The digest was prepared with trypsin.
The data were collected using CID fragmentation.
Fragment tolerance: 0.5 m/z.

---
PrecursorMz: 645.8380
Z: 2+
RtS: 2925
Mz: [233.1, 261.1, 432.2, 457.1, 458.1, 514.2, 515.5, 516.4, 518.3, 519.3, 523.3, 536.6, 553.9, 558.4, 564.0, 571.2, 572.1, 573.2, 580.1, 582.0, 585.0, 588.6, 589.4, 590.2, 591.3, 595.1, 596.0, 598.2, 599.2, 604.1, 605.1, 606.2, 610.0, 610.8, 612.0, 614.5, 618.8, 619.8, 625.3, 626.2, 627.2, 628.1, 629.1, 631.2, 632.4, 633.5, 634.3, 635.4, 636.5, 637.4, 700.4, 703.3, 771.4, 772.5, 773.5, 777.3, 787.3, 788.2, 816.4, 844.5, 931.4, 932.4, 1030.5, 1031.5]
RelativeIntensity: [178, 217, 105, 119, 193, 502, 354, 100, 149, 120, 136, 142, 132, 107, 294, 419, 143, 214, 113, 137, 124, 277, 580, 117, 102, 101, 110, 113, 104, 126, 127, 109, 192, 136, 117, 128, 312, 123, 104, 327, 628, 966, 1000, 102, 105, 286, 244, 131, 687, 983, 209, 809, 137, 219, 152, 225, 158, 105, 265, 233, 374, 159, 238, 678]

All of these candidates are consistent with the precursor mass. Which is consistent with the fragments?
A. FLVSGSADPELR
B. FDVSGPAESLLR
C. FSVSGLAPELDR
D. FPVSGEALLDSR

Choose A, FLVSGSADPELR. b and y ions matched: 12 for A, 1 for B, 4 for C and 2 for D.

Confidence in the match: 99%
Fragment ions: 514.2: y4; 629.1: y5; 700.4: y6; 787.3: y7; 844.5: y8; 931.4: y9; 1030.5: y10; 261.1: b2; 777.3: b8; 573.2: b6-18; 233.1: a2; 636.5: precursor-18(2+); 932.4: y9 iso1